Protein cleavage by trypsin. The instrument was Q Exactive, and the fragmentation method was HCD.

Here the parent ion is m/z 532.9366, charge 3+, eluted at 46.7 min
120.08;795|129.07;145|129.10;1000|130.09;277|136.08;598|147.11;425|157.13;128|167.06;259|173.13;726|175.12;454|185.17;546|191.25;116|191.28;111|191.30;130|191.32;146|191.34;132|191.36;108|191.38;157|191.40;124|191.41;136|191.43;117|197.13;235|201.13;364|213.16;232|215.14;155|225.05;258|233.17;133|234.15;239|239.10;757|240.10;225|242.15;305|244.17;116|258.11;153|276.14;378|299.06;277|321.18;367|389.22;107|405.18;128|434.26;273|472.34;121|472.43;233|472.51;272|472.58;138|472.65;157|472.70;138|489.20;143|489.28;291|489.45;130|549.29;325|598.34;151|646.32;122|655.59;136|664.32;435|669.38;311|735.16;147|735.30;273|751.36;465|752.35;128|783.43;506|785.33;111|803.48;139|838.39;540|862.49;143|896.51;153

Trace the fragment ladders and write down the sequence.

Precursor m/z 532.9366, charge 3+, neutral mass 1595.788 Da.

y ions: C-terminus first, starting mass water plus a proton (19.018):
y1 147.11: +128.09 = K
y2 234.15: +87.04 = S
y3 321.18: +87.03 = S
y4 434.26: +113.08 = L/I
y5 549.29: +115.03 = D
y6 664.32: +115.03 = a gap consistent with D
y7 751.36: +87.04 = S
y8 838.39: +87.03 = S
From the final y ion to the full peptide (MH+): 758.41 = a gap (residues unknown)

b series, N-terminal end first, starting from the mass of a proton (1.007):
b 129.07: +128.06 = a gap that may be Q, or A + G (this step gives no order)
b 242.15: +113.08 = L/I
b 389.22: +147.07 = F
b 646.32: +257.10 = a gap that may be A + W, or E + Q (this step gives no order)

Between the cleavages of b 646.32 and y 838.39, by the precursor mass: 113.09 = L/I

These steps get as far as [128.06]LF[257.10]LSS[115.03]DLSSK, leaving the gaps open. Any L could be I.

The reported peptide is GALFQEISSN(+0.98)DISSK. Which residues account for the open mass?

128.06 Da is GA, whose residues add up to 128.059.
257.10 Da is QE, whose residues add up to 257.101.
115.03 Da is N(+0.98), whose residues add up to 115.027.
The peptide's calculated mass is 1595.768 Da.

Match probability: 0.99
Peak assignments:
- immonium F, 120.08
- b2, 129.07
- y1-H2O, 129.10
- y1-NH3, 130.09
- y1, 147.11
- y2, 234.15
- b3, 242.15
- y3, 321.18
- b4, 389.22
- internal-FQE, 405.18
- y4, 434.26
- y5, 549.29
- b6, 646.32
- y6, 664.32
- y7, 751.36
- y8, 838.39